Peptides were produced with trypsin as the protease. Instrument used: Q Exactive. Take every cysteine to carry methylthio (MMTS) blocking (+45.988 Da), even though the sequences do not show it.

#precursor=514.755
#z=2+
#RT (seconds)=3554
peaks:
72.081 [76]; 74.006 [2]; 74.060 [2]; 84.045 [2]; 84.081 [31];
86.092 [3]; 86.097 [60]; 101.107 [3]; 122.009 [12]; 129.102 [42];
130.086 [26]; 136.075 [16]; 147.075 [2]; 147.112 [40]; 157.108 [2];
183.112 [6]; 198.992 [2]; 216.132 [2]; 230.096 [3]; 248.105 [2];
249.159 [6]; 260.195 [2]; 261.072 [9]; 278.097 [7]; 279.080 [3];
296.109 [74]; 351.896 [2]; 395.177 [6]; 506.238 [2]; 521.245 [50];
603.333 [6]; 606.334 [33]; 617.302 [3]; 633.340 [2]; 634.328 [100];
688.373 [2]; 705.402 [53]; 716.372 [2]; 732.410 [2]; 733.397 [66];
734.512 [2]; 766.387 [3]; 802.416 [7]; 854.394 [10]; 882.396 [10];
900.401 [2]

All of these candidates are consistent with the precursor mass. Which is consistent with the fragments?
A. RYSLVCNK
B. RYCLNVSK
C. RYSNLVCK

Answer: C
b and y ions matched to peaks: 2 for A, 2 for B and 7 for C.

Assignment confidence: firm, 99%
Interpreted peaks:
72.08,imm(V)
84.08,imm(K-NH3)
86.10,imm(L/I)
101.11,imm(K)
129.10,y1-H2O+
130.09,y1-NH3+
136.08,imm(Y)
147.11,y1+
278.10,y2-H2O+
279.08,y2-NH3+
296.11,y2+
395.18,y3+
506.24,p-NH3++
521.25,b4+
606.33,a5+
617.30,b5-NH3+
634.33,b5+
705.40,a6+
716.37,b6-NH3+
733.40,b6+
854.39,y7-H2O+
882.40,b7+